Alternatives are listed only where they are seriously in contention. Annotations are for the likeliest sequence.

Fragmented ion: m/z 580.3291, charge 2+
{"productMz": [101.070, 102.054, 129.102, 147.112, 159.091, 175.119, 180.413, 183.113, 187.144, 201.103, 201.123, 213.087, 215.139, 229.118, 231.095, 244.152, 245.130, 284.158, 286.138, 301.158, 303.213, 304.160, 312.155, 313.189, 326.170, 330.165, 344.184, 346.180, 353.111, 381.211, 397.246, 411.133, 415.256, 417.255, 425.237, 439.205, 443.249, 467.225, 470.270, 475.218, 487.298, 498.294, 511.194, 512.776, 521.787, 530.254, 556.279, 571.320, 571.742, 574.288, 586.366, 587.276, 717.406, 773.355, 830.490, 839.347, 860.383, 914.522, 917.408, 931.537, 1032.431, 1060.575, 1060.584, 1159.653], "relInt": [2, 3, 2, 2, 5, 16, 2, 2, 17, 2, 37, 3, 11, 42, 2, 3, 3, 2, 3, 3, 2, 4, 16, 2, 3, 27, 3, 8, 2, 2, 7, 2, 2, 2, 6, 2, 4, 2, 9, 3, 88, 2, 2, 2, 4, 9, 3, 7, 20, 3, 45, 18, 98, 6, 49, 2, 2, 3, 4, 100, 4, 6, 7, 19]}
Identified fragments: 102.05 [immonium E], 175.12 [y1], 187.14 [internal TL-CO], 201.12 [a2], 213.09 [internal ET-H2O], 215.14 [internal TL], 229.12 [b2], 231.10 [internal ET], 245.13 [internal LM], 284.16 [internal VPS], 303.21 [y2], 312.16 [b3-H2O], 326.17 [internal ETL-H2O], 330.17 [b3], 344.18 [internal ETL], 346.18 [internal TLM], 415.26 [a4], 425.24 [b4-H2O], 443.25 [b4], 470.27 [y4-NH3], 475.22 [internal ETLM], 487.30 [y4], 521.79 [y9-H2O 2+], 556.28 [b5-H2O], 571.32 [p-H2O 2+], 574.29 [b5], 586.37 [y5], 717.41 [y6], 830.49 [y7], 931.54 [y8], 1060.58 [y9], 1159.65 [p]
Top hit: VETLMVPSKR [99%]
Elemental formula: C50H90N14O15S | Calculated mass: 1158.6431 Da | Precursor error: +0.5 ppm | Bond coverage: 8 of 9 | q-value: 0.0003 | Precursor neutral mass: 1158.644 Da

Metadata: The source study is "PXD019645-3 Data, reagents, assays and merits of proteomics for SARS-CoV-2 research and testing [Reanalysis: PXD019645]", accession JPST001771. Experimental condition: material: cells. Protease used: trypsin. Spectra were acquired on Orbitrap Fusion Lumos.